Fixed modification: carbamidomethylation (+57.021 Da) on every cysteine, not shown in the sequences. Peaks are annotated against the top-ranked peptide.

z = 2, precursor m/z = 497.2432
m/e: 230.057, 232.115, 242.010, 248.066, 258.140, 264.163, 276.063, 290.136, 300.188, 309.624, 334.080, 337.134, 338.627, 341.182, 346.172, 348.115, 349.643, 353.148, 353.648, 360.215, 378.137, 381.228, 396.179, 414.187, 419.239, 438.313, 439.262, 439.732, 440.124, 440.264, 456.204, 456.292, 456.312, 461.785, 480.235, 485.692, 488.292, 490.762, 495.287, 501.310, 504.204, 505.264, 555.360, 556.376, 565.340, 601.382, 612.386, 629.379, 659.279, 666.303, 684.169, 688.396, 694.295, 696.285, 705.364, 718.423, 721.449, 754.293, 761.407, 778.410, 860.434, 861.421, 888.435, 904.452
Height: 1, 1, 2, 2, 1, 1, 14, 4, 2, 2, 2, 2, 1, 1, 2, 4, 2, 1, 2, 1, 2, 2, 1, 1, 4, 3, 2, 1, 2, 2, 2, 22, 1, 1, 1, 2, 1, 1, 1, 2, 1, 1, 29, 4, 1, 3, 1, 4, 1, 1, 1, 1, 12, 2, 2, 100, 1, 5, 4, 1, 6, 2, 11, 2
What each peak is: [(300.188, "y3 +PIA"), (456.292, "y4 +R"), (555.360, "y5 +V"), (718.423, "y6 +Y"), (439.732, "y7(2+) +C"), (276.063, "b2 +DC"), (694.295, "b5 +YVR"), (396.179, "b6(2+) +P"), (904.452, "b7 +I"), (439.262, "y4-17"), (861.421, "y7-17"), (248.066, "a2"), (666.303, "a5"), (419.239, "internal YVR")]
Assignment: DCYVRPIA, 99%
Modified residues: only the fixed ones | Theoretical neutral mass: 992.4750 Da | Explained intensity: 65% | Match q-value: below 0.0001 | Protein match: Branched-chain-amino-acid aminotransferase (ilvE, A0A0H3CB77) | Location: 94-101 | Neutral mass: 992.472 Da | Termini: one end was not made by the enzyme

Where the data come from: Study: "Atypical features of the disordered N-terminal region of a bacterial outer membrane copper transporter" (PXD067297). Sample species: Caulobacter vibrioides NA1000. Sample conditions: strain: NA1000; medium: PYE. Digestion protease: trypsin. Which instrument? timsTOF Pro.